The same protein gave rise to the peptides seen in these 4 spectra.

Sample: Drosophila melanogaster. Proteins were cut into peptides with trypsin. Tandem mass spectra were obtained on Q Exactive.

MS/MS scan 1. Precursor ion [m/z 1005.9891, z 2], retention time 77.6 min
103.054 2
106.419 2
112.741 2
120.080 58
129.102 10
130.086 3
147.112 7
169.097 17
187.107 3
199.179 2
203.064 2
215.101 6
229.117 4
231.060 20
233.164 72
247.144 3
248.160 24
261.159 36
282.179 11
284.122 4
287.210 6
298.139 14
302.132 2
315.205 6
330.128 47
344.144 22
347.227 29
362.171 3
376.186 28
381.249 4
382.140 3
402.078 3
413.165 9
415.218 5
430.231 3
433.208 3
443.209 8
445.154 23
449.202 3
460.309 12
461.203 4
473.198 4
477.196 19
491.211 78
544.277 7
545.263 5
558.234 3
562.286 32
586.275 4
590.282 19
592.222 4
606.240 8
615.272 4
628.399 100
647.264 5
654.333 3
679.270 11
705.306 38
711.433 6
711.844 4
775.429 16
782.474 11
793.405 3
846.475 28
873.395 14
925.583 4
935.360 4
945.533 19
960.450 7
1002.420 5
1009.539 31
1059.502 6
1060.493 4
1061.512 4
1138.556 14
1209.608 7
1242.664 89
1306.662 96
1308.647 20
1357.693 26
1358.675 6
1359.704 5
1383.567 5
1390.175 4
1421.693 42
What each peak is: y1 +K = 147.11 | y2 +T = 248.16 | y3 +V = 347.23 | y4 +L = 460.31 | y6 +PA = 628.40 | y7 +M(+15.99) = 775.43 | y8 +A = 846.48 | y9 +Y = 1009.54 | y11 +AE = 1209.61 | y12 +P = 1306.66 | y13 +D = 1421.69 | b2 +FL = 261.16 | b3 +D = 376.19 | b4 +D = 491.21 | b5 +V = 590.28 | b6 +D = 705.31 | b8 +PA = 873.40 | b12 = 1383.57 | y1-H2O = 129.10 | y1-NH3 = 130.09 | y7-CH4SO = 711.43 | y8-CH4SO = 782.47 | y9-CH4SO = 945.53 | y12-CH4SO = 1242.66 | y13-CH4SO = 1357.69 | b4-H2O = 473.20 | a2 = 233.16 | a5 = 562.29 | internal PA = 169.10 | internal DV-CO = 187.11 | internal DD-CO = 203.06 | internal DV = 215.10 | internal LD = 229.12 | internal DD = 231.06 | internal PAL = 282.18 | internal DPA = 284.12 | internal PAE = 298.14 | internal DDV = 330.13 | internal LDD = 344.14 | internal PALV = 381.25 | internal YAM(+15.99) = 382.14 | internal DPAE = 413.17 | internal LDDV = 443.21 | internal DDVD = 445.15 | internal PAEY = 461.20 | internal PAEYAM(+15.99) = 679.27 | imm. F = 120.08
Leading candidate: FLDDVDPAEYAM(+15.99)PALVTK
Probability correct: 99%

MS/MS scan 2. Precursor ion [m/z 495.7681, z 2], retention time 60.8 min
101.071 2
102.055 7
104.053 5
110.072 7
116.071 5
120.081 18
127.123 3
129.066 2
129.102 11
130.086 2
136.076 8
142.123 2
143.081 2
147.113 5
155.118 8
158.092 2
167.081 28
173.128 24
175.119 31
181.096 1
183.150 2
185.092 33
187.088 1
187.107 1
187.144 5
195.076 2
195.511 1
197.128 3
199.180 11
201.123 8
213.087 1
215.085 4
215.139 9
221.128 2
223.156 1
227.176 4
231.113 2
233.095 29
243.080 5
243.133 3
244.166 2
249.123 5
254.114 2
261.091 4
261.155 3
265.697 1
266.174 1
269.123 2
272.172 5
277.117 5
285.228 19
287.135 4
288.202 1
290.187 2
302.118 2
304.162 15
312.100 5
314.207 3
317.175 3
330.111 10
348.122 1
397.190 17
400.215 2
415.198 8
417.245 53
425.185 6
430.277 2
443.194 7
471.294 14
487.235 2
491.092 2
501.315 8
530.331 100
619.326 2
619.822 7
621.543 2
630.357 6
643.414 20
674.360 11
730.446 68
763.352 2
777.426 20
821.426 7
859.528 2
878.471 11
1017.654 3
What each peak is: y1 +R = 175.12 | y2 +E = 304.16 | y3 +L = 417.25 | y4 +L = 530.33 | y5 +I = 643.41 | y6 +S = 730.45 | b2 +EM = 261.09 | b3 +S = 348.12 | y1-NH3 = 158.09 | y2-NH3 = 287.14 | y3-NH3 = 400.22 | b2-H2O = 243.08 | b3-H2O = 330.11 | b4-H2O = 443.19 | a1 = 102.06 | a2 = 233.10 | internal SI-CO = 173.13 | internal IL-CO = 199.18 | internal SI = 201.12 | internal LE-CO = 215.14 | internal IL = 227.18 | internal LE = 243.13 | internal SIL = 314.21 | imm. M = 104.05
Leading candidate: EMSILLER
Probability correct: 99%

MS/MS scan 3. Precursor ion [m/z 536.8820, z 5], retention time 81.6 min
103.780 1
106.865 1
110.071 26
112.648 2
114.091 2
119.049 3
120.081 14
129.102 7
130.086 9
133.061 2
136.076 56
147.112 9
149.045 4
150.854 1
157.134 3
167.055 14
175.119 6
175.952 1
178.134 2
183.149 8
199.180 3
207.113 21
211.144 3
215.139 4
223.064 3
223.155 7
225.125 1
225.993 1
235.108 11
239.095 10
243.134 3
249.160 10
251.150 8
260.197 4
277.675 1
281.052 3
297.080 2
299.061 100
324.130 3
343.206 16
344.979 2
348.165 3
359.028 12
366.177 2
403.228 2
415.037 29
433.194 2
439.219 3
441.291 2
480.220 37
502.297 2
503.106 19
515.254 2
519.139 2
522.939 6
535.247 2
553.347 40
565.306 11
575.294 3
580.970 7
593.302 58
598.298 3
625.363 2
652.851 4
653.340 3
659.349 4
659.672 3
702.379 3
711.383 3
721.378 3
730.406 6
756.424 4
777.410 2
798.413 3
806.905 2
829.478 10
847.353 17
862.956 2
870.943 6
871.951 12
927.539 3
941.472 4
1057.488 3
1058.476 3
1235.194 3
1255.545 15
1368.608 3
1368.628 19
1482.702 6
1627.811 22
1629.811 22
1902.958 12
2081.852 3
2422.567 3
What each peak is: y1 +K = 147.11 | y2 +I = 260.20 | y5 +HDI = 625.36 | y8 +DNS = 941.47 | y11²⁺ +HLL = 652.85 | y12²⁺ +H = 721.38 | y14 +GE = 1627.81 | y15²⁺ +L = 870.94 | y15³⁺ = 580.97 | b2 +HI = 251.15 | b3 +D = 366.18 | b4 +N = 480.22 | b5 +I = 593.30 | y1-H2O = 129.10 | y1-NH3 = 130.09 | b3-H2O = 348.17 | b5-H2O = 575.29 | a2 = 223.16 | a5 = 565.31 | internal GEH = 324.13 | imm. H = 110.07 | imm. Y = 136.08
Leading candidate: HIDNIIAYLGEHHLLDNSHDIIK
Probability correct: 99%

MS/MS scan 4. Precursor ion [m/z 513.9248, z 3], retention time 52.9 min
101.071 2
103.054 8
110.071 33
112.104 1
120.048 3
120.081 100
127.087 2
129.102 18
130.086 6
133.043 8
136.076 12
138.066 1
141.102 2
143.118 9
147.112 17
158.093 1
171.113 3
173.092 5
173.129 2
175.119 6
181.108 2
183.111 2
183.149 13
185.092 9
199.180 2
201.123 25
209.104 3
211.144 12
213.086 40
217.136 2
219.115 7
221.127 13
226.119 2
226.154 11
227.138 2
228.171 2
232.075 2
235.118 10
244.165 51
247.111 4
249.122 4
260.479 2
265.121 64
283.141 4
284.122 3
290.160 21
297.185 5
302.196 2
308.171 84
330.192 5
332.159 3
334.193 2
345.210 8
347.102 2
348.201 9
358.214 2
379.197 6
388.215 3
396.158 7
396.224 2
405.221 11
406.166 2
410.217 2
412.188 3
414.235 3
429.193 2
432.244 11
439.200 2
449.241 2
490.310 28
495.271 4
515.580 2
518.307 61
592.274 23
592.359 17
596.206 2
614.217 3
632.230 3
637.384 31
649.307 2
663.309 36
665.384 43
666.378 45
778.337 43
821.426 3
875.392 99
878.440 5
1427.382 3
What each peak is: y1 +K = 147.11 | y2 +P = 244.17 | y3 +T = 345.21 | y4 +S = 432.24 | y5 +C(+57.02) = 592.27 | y6 +A = 663.31 | y6²⁺ = 332.16 | y7 +D = 778.34 | y8 +P = 875.39 | b2 +AV = 171.11 | b3 +H = 308.17 | b4 +P = 405.22 | b5 +I = 518.31 | y1-H2O = 129.10 | y1-NH3 = 130.09 | y2-H2O = 226.15 | y2-NH3 = 227.14 | y4-H2O = 414.24 | y8-H2O²⁺ = 429.19 | b3-H2O = 290.16 | a2 = 143.12 | a5 = 490.31 | internal PI-CO = 183.15 | internal PD-CO = 185.09 | internal PI = 211.14 | internal PD = 213.09 | internal AC(+57.02) = 232.08 | internal HP = 235.12 | internal PDA = 284.12 | internal DAC(+57.02) = 347.10 | internal HPI = 348.20 | internal PIF = 358.21 | internal HPIF = 495.27 | internal PDAC(+57.02)ST = 632.23 | imm. H = 110.07 | imm. F = 120.08 | imm. C(cam) = 133.04
Leading candidate: AVHPIFPDAC(+57.02)STPK
Probability correct: 99%

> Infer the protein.
GH12158p (anon-WO0140519.42, Q9VFT7).

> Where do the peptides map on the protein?
HIDNIIAYLGEHHLLDNSHDIIK (211-233), AVHPIFPDACSTPK (255-268), EMSILLER (328-335), FLDDVDPAEYAMPALVTK (472-489).

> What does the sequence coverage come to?
The coverage comes to 63 of 728 residues, or 9%.